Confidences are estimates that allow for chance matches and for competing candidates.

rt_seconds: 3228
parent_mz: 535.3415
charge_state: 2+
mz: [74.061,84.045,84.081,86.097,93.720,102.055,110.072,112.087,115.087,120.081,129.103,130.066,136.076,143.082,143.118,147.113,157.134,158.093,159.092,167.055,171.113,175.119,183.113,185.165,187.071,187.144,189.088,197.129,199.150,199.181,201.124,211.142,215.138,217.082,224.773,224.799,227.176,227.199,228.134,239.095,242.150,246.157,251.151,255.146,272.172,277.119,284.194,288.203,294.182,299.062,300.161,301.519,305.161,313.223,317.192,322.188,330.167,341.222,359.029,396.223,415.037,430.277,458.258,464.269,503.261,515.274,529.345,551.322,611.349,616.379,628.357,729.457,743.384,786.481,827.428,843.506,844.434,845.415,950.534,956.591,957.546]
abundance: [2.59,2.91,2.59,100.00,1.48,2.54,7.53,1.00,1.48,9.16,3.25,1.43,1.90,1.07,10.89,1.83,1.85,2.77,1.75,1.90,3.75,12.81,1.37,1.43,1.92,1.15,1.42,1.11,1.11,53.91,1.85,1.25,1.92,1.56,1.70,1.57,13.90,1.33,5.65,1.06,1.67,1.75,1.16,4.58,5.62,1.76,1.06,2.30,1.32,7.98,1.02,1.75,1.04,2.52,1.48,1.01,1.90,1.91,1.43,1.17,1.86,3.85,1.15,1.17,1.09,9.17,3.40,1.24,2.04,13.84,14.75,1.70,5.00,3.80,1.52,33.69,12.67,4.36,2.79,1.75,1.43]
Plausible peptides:
1. LLGGLSVLAAR | 99%
Modifications: none
Chemical formula: C48H88N14O13
Error: +2.7 ppm
Neutral mass: 1068.668 Da
Residues the ladder does not order: none
Peak identities: immonium L/I 86.097; a2 199.181; y9 843.506; b2 227.176; y6 616.379; y1 175.119; int LG-CO 143.118; int LGG 228.134; y4 430.277; y8 786.481; int LG 171.113; y5 529.345; y1-NH3 158.093; a4 313.223; b4 341.222; int LS 201.124; y10 956.591; y2 246.157; y7 729.457; int AA-CO 115.087; y3 317.192; int LS-H2O 183.113; int AA 143.082; b3 284.194; immonium R-NH3 112.087
Likely co-fragmented peptide: LLTDLGWPR (2+), giving y2 272.172; y4 515.274; y5 628.357; y6 743.384; y7 844.434

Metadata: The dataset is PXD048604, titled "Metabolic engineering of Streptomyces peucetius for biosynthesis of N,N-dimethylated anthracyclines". The biological material was derived from Streptomyces peucetius subsp. caesius. Proteins were proteolysed with trypsin. Which instrument and fragmentation? Q Exactive HF and HCD.